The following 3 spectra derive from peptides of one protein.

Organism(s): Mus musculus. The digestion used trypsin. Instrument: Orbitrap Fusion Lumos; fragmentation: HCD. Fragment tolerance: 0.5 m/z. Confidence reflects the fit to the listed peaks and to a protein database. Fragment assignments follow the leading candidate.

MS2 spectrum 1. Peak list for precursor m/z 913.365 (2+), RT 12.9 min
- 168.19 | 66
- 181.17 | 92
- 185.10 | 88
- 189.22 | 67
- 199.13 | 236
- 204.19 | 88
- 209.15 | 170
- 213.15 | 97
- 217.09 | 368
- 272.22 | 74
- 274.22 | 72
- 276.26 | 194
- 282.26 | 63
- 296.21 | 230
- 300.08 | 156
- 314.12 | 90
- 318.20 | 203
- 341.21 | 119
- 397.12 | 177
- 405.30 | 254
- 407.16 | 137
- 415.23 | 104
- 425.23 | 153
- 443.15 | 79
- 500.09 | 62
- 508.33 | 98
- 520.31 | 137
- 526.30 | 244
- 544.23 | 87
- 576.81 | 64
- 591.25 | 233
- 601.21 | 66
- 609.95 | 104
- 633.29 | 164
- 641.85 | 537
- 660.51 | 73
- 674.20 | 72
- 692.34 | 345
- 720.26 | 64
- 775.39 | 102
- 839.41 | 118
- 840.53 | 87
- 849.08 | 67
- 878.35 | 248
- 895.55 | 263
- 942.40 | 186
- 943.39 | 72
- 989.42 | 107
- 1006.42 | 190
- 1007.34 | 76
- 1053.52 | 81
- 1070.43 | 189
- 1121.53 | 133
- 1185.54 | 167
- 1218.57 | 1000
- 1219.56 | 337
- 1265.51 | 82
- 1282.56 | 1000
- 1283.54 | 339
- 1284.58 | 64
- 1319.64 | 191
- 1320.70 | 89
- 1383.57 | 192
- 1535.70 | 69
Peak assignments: y11 (1282.56), y11 2+ (641.85), y6 (692.34), y11 isotope (1283.54), y3 (405.30), b5-H2O (526.30), a2 (199.13), y5 (591.25), b3-H2O (296.21), y2 (276.26), y12 (1383.57), y9 (1070.43), y8 (942.40), b2-H2O (209.15), y10 (1185.54), b4-H2O (425.23), y4 (520.31), y7 (839.41), a4 (415.23), b3 (314.12), b5 (544.23), y11-NH3 (1265.51), y9-NH3 (1053.52), b4 (443.15), y8 isotope (943.39), y6-H2O (674.20), y15 2+ (849.08)
Match: EPSETPDQCM[Oxidation]TADETR
ID confidence: firm, 99%

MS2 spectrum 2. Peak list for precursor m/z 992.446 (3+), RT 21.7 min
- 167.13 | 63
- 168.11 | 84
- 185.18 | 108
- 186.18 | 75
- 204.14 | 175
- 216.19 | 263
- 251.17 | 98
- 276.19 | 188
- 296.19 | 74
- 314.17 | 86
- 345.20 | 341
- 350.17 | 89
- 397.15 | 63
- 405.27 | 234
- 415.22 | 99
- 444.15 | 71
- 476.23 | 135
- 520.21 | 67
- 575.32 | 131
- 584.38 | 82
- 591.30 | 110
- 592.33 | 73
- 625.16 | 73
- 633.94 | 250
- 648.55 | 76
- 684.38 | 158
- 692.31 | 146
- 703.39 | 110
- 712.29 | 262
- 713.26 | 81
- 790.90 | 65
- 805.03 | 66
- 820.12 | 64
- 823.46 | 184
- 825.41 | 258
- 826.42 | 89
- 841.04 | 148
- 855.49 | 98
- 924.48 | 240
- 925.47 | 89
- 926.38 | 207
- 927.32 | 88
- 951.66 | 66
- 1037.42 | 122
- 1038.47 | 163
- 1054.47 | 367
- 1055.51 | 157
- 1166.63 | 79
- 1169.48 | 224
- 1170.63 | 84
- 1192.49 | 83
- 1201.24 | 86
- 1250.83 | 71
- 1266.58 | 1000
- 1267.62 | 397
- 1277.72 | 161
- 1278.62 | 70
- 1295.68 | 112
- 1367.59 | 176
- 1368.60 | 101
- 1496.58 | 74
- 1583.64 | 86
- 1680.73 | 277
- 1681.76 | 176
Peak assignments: y11 (1266.58), y11 isotope (1267.62), y9 (1054.47), b3 (345.20), y15 (1680.73), b2 (216.19), b6 (712.29), b7 (825.41), y11 2+ (633.94), b8 (924.48), y3 (405.27), y10 (1169.48), y8 (926.38), y2 (276.19), y7 (823.46), y12 (1367.59), y15 isotope (1681.76), b9 (1038.47), y9 isotope (1055.51), y15 2+ (841.04), y6 (692.31), b4 (476.23), b5 (575.32), y9-NH3 (1037.42), b11 (1295.68), y5 (591.30), y12 isotope (1368.60), b15 2+ (855.49), b7 isotope (826.42), b8 isotope (925.47), y8 isotope (927.32), y14 (1583.64), y21 2+ (1201.24), y10 isotope (1170.63), b6 isotope (713.26), b10 (1166.63), b11 2+ (648.55), y5 2+ (296.19), y13 (1496.58), y22 2+ (1250.83), y4 (520.21), b14 2+ (805.03)
Match: SQEMVHLVNKEPSETPDQCMTADETR
ID confidence: firm, 99%

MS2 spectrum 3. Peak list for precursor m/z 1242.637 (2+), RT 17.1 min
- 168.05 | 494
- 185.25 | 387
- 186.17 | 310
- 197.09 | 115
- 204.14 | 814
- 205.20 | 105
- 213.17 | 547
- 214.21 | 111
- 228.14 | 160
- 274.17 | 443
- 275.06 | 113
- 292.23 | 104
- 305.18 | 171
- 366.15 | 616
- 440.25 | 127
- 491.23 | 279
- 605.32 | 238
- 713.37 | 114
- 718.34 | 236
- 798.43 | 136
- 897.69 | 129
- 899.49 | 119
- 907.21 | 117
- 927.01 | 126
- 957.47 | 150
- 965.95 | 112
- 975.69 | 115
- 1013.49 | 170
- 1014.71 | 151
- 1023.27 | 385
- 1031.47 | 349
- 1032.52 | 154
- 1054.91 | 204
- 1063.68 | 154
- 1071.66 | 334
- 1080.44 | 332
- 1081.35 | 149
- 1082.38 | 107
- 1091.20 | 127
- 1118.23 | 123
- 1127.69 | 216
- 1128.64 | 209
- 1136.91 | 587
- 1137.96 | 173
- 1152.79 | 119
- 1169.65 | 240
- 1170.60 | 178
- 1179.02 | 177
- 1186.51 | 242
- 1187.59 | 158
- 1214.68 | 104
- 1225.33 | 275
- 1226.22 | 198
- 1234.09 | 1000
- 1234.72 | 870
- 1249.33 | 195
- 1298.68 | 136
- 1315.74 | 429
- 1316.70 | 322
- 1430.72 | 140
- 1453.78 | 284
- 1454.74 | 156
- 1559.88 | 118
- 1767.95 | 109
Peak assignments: y22 2+ (1136.91), b2 (213.17), y12 (1315.74), a2 (185.25), y20 2+ (1023.27), y10 (1031.47), y21 2+ (1080.44), y12 isotope (1316.70), b14 (1453.78), y5 (491.23), b12 (1169.65), y6 (605.32), y7 (718.34), y22-H2O 2+ (1127.69), b12 isotope (1170.60), y3 (305.18), y10-H2O (1013.49), b14 isotope (1454.74), y10 isotope (1032.52), y13 (1430.72), a9 (798.43), y12-NH3 (1298.68), b4 (440.25), y14 (1559.88), y18 2+ (965.95)
Match: LVINGGNGTVEDRKPSELNGEASK
ID confidence: firm, 98%

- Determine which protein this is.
  CD44 antigen (Cd44, P15379).

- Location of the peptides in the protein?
  LVINGGNGTVEDRKPSELNGEASK (718-741), SQEMVHLVNKEPSETPDQCMTADETR (742-767), EPSETPDQCMTADETR (752-767).

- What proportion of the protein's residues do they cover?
  Together they cover 50 out of 778 residues (6%).